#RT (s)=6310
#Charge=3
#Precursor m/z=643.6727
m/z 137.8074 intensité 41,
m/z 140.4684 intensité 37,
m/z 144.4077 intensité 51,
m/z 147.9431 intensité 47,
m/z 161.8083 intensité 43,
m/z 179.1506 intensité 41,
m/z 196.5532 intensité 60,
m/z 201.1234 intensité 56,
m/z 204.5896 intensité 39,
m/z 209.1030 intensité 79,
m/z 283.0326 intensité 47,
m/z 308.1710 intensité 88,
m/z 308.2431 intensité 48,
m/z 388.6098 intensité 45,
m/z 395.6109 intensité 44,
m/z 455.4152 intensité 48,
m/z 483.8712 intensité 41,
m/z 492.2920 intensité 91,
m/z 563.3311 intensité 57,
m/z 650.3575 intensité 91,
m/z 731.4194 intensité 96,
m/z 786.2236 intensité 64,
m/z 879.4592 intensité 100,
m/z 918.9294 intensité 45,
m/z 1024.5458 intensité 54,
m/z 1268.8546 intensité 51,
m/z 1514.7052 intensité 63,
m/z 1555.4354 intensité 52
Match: AHVLAASVETATQNFLEK (90%)
Modifications: none
Calculated monoisotopic mass: 1928.0003 Da
Error: -2.1 ppm
Matched intensity: 37%
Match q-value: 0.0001
From protein: Catenin alpha-1 (ctnna1, A0A671TZE5)
Residues the ladder does not order: A1-H2, L4-A5, V8-A11, T12-K18
Peak identities:
209.1030 b2
308.1710 b3
492.2920 b5
563.3311 b6
650.3575 b7
731.4194 b8-H2O
879.4592 y7

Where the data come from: Source organism: Sparus aurata. Conditions of this sample: material: liver; trial: net handling; time: 45 days. Protein cleavage by trypsin. MS used: Q Exactive.